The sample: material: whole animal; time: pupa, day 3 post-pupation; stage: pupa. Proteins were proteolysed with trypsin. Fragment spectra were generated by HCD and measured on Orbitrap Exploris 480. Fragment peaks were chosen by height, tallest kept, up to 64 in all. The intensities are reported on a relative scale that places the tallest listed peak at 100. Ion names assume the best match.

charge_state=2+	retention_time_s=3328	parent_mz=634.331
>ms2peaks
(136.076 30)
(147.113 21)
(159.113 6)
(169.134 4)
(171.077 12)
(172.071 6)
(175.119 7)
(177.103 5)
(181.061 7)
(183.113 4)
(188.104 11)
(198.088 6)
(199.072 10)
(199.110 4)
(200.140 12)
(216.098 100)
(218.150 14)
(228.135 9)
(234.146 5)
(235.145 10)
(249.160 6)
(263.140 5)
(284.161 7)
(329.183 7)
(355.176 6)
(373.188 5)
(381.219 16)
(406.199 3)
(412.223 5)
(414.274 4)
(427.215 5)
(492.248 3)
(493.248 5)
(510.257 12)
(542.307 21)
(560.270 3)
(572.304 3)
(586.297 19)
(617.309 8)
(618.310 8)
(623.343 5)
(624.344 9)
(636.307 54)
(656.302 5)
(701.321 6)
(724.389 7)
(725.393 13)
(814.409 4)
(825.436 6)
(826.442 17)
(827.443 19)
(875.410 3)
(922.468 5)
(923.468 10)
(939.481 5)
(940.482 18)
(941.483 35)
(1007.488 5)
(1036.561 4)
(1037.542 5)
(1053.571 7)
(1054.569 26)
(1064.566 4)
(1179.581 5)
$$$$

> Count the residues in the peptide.
Residues: 11.

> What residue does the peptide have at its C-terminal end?
Residue: lysine (K).

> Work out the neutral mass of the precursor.
1266.647 Da. Working: subtract the proton mass 1.00728 from the m/z, then multiply by 2.

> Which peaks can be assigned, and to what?
147.113 y1, 218.150 y2, 510.257 y4, 623.343 y5, 724.389 y6, 825.436 y7, 939.481 y8, 216.098 b2, 329.183 b3, 200.140 y2-H2O, 492.248 y4-H2O, 198.088 b2-H2O, 199.072 b2-NH3, 188.104 a2, 406.199 internal-IEY, 136.076 imm. Y

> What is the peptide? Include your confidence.
TNLNTTIEYAK
Confidence: near certain, 99%
Other possibilities: nothing close

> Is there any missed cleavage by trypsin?
No, none.

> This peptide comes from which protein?
Putative hydroxypyruvate isomerase (733011, Q1HPN3), residues 85 to 95; the same sequence is also encoded elsewhere (other genes: 1).

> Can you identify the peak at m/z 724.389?
That's y6 at m/z 724.389, in other words the last 6 residues (TIEYAK), charge 1+.